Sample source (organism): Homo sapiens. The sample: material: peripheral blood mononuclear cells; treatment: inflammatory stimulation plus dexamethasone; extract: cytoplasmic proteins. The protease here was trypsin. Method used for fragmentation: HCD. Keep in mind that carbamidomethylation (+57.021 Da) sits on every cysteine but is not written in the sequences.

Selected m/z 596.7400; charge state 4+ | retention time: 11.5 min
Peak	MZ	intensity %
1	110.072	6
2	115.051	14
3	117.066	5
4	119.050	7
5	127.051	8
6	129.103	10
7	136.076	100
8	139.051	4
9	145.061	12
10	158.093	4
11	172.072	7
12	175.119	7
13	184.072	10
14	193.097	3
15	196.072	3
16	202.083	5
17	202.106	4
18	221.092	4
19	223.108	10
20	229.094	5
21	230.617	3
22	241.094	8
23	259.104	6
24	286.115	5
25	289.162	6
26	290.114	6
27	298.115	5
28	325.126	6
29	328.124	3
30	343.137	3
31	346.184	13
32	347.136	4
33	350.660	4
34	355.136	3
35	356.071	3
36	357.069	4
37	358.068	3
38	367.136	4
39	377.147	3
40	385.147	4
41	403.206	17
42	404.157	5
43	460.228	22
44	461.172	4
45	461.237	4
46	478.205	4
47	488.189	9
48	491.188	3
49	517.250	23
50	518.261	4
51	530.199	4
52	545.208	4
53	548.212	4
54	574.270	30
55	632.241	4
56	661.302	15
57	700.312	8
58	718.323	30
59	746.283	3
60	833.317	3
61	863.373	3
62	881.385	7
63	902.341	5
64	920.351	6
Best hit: GGGGGGYGSGGSSYGSGGGSYGSGGGGGGGR (confidence 0.90)
Modified residues: none
Elemental formula: C93H134N34O41
Precursor mass error: -5.7 ppm
Explained intensity: 77%
Bonds covered: 15 of 30
Protein match: Keratin, type II cytoskeletal 1 (KRT1, P04264)
Location: 519-549
Species: Homo sapiens
Precursor neutral mass: 2382.931 Da
Order not shown by the fragments: Y7-S20
Peaks accounted for: 175.119: y1 | 289.162: y3 | 346.184: y4 | 403.206: y5 | 202.106: y5 2+ | 460.228: y6 | 230.617: y6 2+ | 517.250: y7 | 574.270: y8 | 661.302: y9 | 718.323: y10 | 881.385: y11 | 115.051: b2 | 172.072: b3 | 229.094: b4 | 286.115: b5 | 343.137: b6 | 158.093: y1-NH3 | 700.312: y10-H2O | 350.660: y10-H2O 2+ | 863.373: y11-H2O | 325.126: b6-H2O | 488.189: b7-H2O | 545.208: b8-H2O | 632.241: b9-H2O | 746.283: b11-H2O | 833.317: b12-H2O | 920.351: b13-H2O | 117.066: internal GS-CO | 127.051: internal GS-H2O | 145.061: internal GS | 184.072: internal GSG-H2O | 193.097: internal GY-CO | 202.083: internal GSG | 221.092: internal GY | 259.104: internal GSGG | 136.076: imm(Y)